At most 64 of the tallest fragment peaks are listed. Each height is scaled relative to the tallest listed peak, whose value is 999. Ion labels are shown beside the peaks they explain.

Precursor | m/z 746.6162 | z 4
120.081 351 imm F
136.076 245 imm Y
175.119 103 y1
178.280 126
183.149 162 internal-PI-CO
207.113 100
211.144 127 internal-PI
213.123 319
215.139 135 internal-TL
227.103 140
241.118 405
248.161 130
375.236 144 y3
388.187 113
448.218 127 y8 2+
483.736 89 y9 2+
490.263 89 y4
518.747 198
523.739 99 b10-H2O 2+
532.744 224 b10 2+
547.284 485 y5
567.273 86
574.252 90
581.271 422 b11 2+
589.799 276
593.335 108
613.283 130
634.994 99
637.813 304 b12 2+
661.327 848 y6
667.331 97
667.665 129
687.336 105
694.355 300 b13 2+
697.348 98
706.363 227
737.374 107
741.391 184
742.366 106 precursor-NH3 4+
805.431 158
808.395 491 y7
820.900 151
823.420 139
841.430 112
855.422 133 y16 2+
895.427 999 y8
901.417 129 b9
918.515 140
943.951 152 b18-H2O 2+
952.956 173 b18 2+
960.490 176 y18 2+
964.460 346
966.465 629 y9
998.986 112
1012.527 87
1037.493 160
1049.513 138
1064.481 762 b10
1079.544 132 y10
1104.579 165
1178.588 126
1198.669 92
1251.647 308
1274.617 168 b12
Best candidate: ATYGNHSLGYPILGTEETLASFNGDSLR, 0.99
Elemental formula: C131H199N35O45; Monoisotopic mass: 2982.4359 Da; Matched intensity: 60%; Cleavages seen: 14 of 27; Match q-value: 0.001; From protein: Uncharacterized zinc protease YmxG (ymxG, Q04805); Position in protein: 145-172

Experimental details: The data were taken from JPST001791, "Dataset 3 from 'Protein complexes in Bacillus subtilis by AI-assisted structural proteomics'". Sample source (organism): Bacillus subtilis subsp. subtilis str. 168. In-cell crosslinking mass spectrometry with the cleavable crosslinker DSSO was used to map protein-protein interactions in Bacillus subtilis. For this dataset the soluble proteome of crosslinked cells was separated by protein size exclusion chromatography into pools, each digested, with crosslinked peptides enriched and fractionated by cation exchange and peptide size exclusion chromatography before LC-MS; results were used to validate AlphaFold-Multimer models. Sample details: strain: 168; material: cells, soluble proteome; treatment: in-cell crosslinking with DSSO; extract: crosslinked peptides enriched by cation exchange and size exclusion chromatography. Digested with trypsin. Recorded on Orbitrap Fusion Lumos.